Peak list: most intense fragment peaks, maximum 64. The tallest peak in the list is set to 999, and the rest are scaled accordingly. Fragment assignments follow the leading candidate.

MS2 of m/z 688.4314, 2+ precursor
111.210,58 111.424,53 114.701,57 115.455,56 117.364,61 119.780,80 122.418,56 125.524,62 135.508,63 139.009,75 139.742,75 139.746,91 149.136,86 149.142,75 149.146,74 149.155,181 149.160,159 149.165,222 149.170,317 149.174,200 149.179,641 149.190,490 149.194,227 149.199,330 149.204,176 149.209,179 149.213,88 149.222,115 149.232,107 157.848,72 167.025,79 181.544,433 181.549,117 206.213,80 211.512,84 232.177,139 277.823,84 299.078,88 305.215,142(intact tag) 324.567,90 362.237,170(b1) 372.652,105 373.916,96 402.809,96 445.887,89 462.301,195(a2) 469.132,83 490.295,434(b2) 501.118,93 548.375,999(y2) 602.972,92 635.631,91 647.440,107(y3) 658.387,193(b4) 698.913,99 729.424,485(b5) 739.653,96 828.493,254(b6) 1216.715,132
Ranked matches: {"[+304.2071]-GQPAAVPK[+304.2071]": "good"}
Molecular formula: C50[13C]14H108N12[15N]4O16 | Calculated monoisotopic mass: 1374.8480 Da | Precursor error: +0.2 ppm | Share of listed intensity explained: 30% | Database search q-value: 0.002 | Source protein: PNMA family member 8B (Pnma8b, G3X9N3) | Precursor neutral mass: 1374.848 Da | Stretches of unproven order: P3-A4, P7-K8

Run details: Taxon: Mus musculus. Conditions of this sample: strain: Ts65Dn x B6C3F1 offspring; material: cerebral cortex synaptic fraction; extract: Triton-insoluble synaptic fraction. Enzyme used for proteolysis: trypsin. What were the spectra measured on? Orbitrap Fusion.